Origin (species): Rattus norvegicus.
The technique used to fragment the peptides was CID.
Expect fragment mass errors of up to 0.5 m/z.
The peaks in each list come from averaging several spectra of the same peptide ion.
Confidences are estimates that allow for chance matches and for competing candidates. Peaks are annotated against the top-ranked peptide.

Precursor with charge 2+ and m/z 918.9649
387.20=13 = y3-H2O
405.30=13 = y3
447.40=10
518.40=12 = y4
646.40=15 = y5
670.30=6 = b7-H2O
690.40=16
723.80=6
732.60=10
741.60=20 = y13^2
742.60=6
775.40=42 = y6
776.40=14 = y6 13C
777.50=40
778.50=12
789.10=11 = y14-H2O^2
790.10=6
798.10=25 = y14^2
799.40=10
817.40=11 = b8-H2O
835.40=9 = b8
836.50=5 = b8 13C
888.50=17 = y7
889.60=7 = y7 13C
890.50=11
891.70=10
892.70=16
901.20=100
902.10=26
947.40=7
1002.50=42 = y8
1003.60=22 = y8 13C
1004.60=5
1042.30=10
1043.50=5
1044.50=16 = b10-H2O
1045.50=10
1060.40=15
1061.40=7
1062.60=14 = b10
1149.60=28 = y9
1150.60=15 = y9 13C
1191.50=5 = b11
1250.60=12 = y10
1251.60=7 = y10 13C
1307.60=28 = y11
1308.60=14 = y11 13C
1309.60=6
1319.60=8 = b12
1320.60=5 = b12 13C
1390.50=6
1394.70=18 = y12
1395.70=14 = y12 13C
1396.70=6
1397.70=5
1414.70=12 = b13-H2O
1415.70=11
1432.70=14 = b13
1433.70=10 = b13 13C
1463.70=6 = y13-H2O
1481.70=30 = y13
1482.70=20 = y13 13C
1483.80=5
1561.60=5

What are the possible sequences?
1) ELISSGTFNIEQIEEK (secure, 99%)